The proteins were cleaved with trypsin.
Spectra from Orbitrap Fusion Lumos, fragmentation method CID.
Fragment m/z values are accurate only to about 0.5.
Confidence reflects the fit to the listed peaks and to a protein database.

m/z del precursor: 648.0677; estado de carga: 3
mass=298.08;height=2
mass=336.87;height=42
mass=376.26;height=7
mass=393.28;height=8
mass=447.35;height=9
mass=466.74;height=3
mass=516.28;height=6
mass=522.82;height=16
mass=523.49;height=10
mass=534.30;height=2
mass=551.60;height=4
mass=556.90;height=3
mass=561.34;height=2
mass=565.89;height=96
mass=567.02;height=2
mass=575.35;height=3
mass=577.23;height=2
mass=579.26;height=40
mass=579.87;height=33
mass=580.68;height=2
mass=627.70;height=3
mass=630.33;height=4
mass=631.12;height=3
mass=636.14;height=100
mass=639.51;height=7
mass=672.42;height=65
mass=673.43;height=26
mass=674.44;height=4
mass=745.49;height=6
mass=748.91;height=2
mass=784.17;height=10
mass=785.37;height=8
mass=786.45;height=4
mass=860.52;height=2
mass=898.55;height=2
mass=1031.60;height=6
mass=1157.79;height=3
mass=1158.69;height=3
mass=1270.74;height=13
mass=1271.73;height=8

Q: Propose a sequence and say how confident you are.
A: (+229.16)-AQFLQNLLLPQAK(+229.16)
Estimated probability: 99%

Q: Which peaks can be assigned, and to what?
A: {"636.14": "b9++", "672.42": "y4", "336.87": "y4++", "579.26": "b8++", "673.43": "y4 13C", "522.82": "b7++", "1270.74": "b9", "784.17": "b12++", "447.35": "y2", "1271.73": "b9 13C", "393.28": "y5++", "376.26": "y1", "1157.79": "b8", "466.74": "b6++", "575.35": "y3", "898.55": "y6"}

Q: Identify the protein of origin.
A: HAUS augmin-like complex subunit 5 (HAUS5, O94927), residues 196 to 208.

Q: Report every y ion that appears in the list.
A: y1, y2, y3, y4, y5 and y6.

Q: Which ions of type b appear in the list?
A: b6, b7, b8, b9 and b12.

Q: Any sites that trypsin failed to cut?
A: None were missed.